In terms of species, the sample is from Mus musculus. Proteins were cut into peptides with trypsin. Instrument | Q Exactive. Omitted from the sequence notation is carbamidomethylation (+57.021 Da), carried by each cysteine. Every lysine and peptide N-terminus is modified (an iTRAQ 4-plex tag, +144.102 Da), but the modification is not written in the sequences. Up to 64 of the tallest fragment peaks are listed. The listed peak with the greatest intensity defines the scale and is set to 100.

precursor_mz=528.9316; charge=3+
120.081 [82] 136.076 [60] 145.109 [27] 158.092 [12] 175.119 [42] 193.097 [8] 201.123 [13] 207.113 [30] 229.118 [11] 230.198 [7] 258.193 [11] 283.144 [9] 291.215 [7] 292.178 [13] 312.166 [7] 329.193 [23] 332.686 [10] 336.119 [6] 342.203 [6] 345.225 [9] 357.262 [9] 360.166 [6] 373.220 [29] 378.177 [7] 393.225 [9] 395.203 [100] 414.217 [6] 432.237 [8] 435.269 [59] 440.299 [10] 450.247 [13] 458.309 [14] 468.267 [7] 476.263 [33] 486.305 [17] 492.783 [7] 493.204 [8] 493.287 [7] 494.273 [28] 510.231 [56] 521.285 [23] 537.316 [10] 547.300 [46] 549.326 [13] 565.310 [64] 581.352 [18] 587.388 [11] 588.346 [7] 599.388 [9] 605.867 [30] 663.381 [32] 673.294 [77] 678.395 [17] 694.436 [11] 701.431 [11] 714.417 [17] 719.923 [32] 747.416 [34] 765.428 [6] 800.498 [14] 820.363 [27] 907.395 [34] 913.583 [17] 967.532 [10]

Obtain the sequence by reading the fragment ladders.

The precursor at m/z 528.9316, charge 3+, has a neutral mass of 1583.773 Da.

Start at 19.018 (water plus a proton) and follow the y series from the C-terminus:
y1 175.119: +156.101 = R
y3 395.203: +220.084 = a gap (could be G + Y, in either order)
y4 510.231: +115.028 = D
y5 673.294: +163.063 = Y
y6 820.363: +147.069 = F
y7 907.395: +87.032 = S
From the last y ion to the intact peptide (MH+): 677.39 = a gap, left open

b ladder from the N-terminus, baseline proton = 1.007:
b1 292.178: +291.171 = F with the terminal +144.10
b2 393.225: +101.047 = T
b3 494.273: +101.048 = T
b4 565.310: +71.037 = A
b5 678.395: +113.085 = L/I
b6 765.428: +87.033 = S

Sequence with mass gaps: FTTALSFYD{220.084}R. L is written for L/I.

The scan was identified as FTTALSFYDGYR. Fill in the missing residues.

220.084 = GY (calculated 220.085)
Calculated mass 1583.774 Da; observed 1583.773 Da.

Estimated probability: 99%
What each peak is:
* 120.081 = imm(F)
* 136.076 = imm(Y)
* 145.109 = whole tag
* 158.092 = y1-NH3
* 175.119 = y1
* 201.123 = int(LS)
* 292.178 = b1
* 336.119 = int(YDG)
* 378.177 = y3-NH3
* 393.225 = b2
* 395.203 = y3
* 476.263 = b3-H2O
* 493.204 = y4-NH3
* 494.273 = b3
* 510.231 = y4
* 537.316 = a4
* 547.300 = b4-H2O
* 565.310 = b4
* 673.294 = y5
* 678.395 = b5
* 747.416 = b6-H2O
* 765.428 = b6
* 820.363 = y6
* 907.395 = y7